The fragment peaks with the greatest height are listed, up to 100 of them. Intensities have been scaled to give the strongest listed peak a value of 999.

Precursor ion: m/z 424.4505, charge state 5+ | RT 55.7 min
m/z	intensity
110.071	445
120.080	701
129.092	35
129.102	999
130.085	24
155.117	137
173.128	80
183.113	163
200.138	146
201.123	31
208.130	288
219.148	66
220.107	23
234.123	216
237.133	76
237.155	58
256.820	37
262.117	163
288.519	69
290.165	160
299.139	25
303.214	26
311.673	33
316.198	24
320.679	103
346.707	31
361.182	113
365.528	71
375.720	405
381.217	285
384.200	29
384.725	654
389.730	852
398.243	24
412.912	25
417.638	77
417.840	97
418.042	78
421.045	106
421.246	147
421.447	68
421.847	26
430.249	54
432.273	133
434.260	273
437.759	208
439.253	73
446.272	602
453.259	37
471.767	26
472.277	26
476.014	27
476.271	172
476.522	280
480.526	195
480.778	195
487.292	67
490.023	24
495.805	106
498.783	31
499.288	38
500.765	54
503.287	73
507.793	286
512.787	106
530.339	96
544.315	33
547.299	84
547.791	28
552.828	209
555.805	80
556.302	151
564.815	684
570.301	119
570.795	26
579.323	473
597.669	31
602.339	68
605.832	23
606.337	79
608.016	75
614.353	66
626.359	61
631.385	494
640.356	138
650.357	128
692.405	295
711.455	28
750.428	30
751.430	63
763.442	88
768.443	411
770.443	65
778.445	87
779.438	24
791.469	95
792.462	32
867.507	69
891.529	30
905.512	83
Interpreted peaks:
- 303.214: y2 +RK
- 530.339: y4 +NL
- 631.385: y5 +T
- 316.198: y5++
- 768.443: y6 +H
- 384.725: y6++
- 256.820: y6+++
- 867.507: y7 +V
- 434.260: y7++
- 507.793: y8++ +F
- 564.815: y9++ +N
- 614.353: y10++ +V
- 608.016: y15+++
- 200.138: b2 +KA
- 389.730: b7++
- 891.529: b8 +I
- 446.272: b8++
- 495.805: b9++ +V
- 552.828: b10++ +N
- 626.359: b11++ +F
- 129.102: y1-H2O
- 130.085: y1-NH3
- 750.428: y6-H2O
- 375.720: y6-H2O++
- 498.783: y8-H2O++
- 555.805: y9-H2O++
- 556.302: y9-NH3++
- 605.832: y10-NH3++
- 183.113: b2-NH3
- 381.217: b7-NH3++
- 437.759: b8-NH3++
- 487.292: b9-NH3++
- 544.315: b10-NH3++
- 421.045: precursor-NH3^5
- 234.123: int NF-CO
- 237.133: int VH
- 262.117: int NF
- 361.182: int VNF
- 384.200: int FVH
- 579.323: int PIRPD
- 692.405: int PIRPDI
- 110.071: imm H
- 120.080: imm F
- 421.246: precursor-NH3^5 isotope
- 421.447: precursor-NH3^5 2nd isotope
- 499.288: y8-H2O++ isotope
First choice: KAPIRPDIVNFVHTNLRK
Certainty: secure, 99%
Error: -2.9 ppm; Protein match: Large ribosomal subunit protein uL4 (RPL4, P36578); Observed mass: 2117.216 Da

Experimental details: The sample derives from Homo sapiens. Fragmentation technique: HCD.